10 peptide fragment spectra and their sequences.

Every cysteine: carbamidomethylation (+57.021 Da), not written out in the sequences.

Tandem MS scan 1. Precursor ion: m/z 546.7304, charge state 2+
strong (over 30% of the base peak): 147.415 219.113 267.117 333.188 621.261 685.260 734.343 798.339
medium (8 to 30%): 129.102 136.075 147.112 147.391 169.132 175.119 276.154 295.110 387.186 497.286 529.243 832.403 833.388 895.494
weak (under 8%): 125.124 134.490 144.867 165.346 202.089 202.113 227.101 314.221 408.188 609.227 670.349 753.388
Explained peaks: y1 = 175.119 | y5 = 685.260 | y6 = 798.339 | b2 = 295.110 | b3 = 408.188 | y5-CH4SO = 621.261 | y6-CH4SO = 734.343 | a2 = 267.117 | immonium Y = 136.075
First choice: YMITM[Oxidation]DM[Oxidation]R 0.90
Modified residues: oxidation on M5 and oxidation on M7; Intensity explained: 41%

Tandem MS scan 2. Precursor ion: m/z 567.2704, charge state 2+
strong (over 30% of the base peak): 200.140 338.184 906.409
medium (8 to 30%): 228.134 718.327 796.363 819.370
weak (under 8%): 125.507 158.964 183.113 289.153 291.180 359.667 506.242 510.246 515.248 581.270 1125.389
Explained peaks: y2 = 338.184 | y4 = 581.270 | y5 = 718.327 | y5^2 = 359.667 | y6 = 819.370 | y7 = 906.409 | y8^2 = 510.246 | b2 = 228.134 | b7 = 796.363 | a2 = 200.140
First choice: NLSTHQDYR 0.99
Modified residues: none; Intensity explained: 89%

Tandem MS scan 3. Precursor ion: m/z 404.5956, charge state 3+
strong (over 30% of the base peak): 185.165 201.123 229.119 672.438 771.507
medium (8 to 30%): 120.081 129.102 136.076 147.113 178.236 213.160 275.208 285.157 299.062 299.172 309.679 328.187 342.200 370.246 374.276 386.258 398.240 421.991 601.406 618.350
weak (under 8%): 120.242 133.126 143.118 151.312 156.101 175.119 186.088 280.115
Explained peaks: y1 = 147.113 | y2 = 275.208 | y3 = 374.276 | y5 = 601.406 | y6 = 672.438 | y7 = 771.507 | y7^2 = 386.258 | b2 = 213.160 | b3 = 328.187 | y1-H2O = 129.102 | a2 = 185.165 | int(AN) = 186.088 | int(LD-CO) = 201.123 | int(LD) = 229.119 | int(VAN) = 285.157 | int(ANI) = 299.172 | int(LDI) = 342.200 | int(IVAN) = 398.240
First choice: VLDIVANIVKK 0.99
Modified residues: none; Intensity explained: 77%

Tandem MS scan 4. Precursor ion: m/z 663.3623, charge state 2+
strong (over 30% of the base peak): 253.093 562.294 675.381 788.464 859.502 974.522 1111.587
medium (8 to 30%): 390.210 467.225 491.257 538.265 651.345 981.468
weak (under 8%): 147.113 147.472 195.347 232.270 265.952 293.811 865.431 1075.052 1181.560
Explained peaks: y3 = 390.210 | y4 = 491.257 | y5 = 562.294 | y6 = 675.381 | y7 = 788.464 | y8 = 859.502 | y9 = 974.522 | y10 = 1111.587 | b4 = 467.225 | b5 = 538.265 | b6 = 651.345 | int(HD) = 253.093
First choice: LTHDALLATQSR 0.99
Modified residues: none; Intensity explained: 86%

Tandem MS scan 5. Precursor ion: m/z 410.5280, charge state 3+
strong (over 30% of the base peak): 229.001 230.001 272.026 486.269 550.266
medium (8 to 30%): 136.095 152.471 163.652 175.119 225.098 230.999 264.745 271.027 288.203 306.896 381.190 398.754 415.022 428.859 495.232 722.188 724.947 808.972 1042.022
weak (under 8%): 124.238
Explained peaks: y1 = 175.119 | y2 = 288.203 | y4 = 550.266 | b2 = 225.098 | b4 = 381.190 | b5 = 495.232 | y2-NH3^2 = 136.095 | y4-CH4SO = 486.269
First choice: SHGVNNADM[Oxidation]IR 0.99
Modified residues: oxidation on M9; Intensity explained: 35%

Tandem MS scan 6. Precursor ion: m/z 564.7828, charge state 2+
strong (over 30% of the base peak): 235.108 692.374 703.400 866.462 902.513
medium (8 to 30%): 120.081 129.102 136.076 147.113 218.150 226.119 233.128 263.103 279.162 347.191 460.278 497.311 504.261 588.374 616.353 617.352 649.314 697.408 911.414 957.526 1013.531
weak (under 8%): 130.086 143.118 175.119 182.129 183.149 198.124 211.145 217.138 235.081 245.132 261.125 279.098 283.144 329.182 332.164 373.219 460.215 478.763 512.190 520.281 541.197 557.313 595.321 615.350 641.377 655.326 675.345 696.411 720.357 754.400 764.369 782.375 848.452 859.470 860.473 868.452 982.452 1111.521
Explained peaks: y1 = 147.113 | y2 = 218.150 | y3 = 347.191 | y4 = 460.278 | y5 = 588.374 | y6 = 703.400 | y7 = 866.462 | y8 = 1013.531 | b2 = 263.103 | b4 = 541.197 | b6 = 782.375 | b7 = 911.414 | b8 = 982.452 | y1-H2O = 129.102 | y1-NH3 = 130.086 | y3-H2O = 329.182 | y7-H2O = 848.452 | b6-H2O = 764.369 | a2 = 235.108 | int(YD) = 279.098 | immonium F = 120.081 | immonium Y = 136.076
First choice: DFYDKLEAK 0.99
Modified residues: none; Intensity explained: 56%

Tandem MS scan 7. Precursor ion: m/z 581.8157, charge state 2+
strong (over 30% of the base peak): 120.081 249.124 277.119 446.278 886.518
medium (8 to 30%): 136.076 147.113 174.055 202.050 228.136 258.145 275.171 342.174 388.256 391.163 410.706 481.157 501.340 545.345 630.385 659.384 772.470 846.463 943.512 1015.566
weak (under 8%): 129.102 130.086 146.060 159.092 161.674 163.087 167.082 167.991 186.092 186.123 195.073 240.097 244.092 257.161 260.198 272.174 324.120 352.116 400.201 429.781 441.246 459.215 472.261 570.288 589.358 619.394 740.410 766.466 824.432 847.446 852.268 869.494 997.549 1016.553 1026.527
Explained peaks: y1 = 147.113 | y2 = 260.198 | y3 = 446.278 | y4 = 545.345 | y5 = 659.384 | y6 = 772.470 | y7 = 886.518 | y8 = 1015.566 | b2 = 277.119 | b3 = 391.163 | y1-H2O = 129.102 | y1-NH3 = 130.086 | y7-NH3 = 869.494 | y8-H2O = 997.549 | a2 = 249.124 | int(NI) = 228.136 | int(EN) = 244.092 | int(NVW) = 400.201 | int(NINV) = 441.246 | immonium F = 120.081 | immonium W = 159.092
First choice: FENINVWLK 0.99
Modified residues: none; Intensity explained: 62%

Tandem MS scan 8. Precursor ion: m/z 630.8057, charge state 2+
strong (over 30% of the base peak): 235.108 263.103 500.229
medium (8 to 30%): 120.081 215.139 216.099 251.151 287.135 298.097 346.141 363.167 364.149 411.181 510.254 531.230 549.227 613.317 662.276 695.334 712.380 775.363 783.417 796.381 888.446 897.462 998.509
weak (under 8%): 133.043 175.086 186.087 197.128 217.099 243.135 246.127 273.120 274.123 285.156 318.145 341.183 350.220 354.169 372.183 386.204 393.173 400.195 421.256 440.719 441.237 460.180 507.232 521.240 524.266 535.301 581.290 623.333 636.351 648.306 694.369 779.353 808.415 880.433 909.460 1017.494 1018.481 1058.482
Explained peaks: y3 = 363.167 | y4 = 500.229 | y5 = 613.317 | y6 = 712.380 | y7 = 783.417 | y8 = 897.462 | y9 = 998.509 | b2 = 263.103 | b3 = 364.149 | b5 = 549.227 | b6 = 648.306 | b9 = 1058.482 | b3-H2O = 346.141 | b4-H2O = 460.180 | b5-H2O = 531.230 | b8-H2O = 880.433 | b8-H2O^2 = 440.719 | a2 = 235.108 | int(NA) = 186.087 | int(TN) = 216.099 | int(CL-CO) = 246.127 | int(IH) = 251.151 | int(CL) = 274.123 | int(NAV) = 285.156 | int(TNA) = 287.135 | int(HC) = 298.097 | int(VIH) = 350.220 | int(TNAV) = 386.204 | int(IHC) = 411.181 | int(AVIH) = 421.256 | int(VIHC) = 510.254 | int(IHCL) = 524.266 | immonium F = 120.081 | immonium C(cam) = 133.043
First choice: DFTNAVIHCLA 0.99
Modified residues: only the fixed ones; Intensity explained: 74%

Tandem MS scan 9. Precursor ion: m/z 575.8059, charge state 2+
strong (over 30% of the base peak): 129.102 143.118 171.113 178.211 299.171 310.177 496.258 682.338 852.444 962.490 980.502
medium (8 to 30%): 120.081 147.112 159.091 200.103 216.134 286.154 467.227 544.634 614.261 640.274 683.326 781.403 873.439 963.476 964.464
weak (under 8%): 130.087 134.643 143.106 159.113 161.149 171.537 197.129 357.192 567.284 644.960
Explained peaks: y1 = 147.112 | y2 = 310.177 | y3 = 496.258 | y4 = 682.338 | y5 = 781.403 | y6 = 852.444 | y7 = 980.502 | b2 = 171.113 | b3 = 299.171 | y1-H2O = 129.102 | y1-NH3 = 130.087 | y7-NH3 = 963.476 | a2 = 143.118 | int(QA) = 200.103 | int(VW) = 286.154 | int(AVW) = 357.192 | immonium W = 159.091
First choice: AVQAVWWYK 0.99
Modified residues: none; Intensity explained: 71%

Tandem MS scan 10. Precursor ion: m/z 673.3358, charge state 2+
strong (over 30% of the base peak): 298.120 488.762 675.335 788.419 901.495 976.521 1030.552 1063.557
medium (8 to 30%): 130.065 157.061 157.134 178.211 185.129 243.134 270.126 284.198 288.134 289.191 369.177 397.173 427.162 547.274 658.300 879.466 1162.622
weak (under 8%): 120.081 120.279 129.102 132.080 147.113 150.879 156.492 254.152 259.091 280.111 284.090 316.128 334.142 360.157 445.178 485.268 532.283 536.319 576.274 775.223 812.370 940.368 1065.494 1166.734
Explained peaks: y1 = 147.113 | y3 = 289.191 | y5 = 547.274 | y6 = 675.335 | y7 = 788.419 | y8 = 901.495 | y9 = 1030.552 | b2 = 316.128 | b3 = 445.178 | y1-H2O = 129.102 | y6-NH3 = 658.300 | b2-H2O = 298.120 | b3-H2O = 427.162 | a2 = 288.134
First choice: EWEIIQEEAAK 0.99
Modified residues: none; Intensity explained: 38%

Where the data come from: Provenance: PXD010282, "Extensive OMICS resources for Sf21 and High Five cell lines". Species in the dataset: Spodoptera frugiperda and Trichoplusia ni. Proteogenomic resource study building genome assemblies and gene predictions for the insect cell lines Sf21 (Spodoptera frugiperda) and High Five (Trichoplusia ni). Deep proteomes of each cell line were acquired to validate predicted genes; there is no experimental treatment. Proteins were cut into peptides with trypsin. Processing: isotope clusters collapsed and converted to charge 1; other peaks left as measured.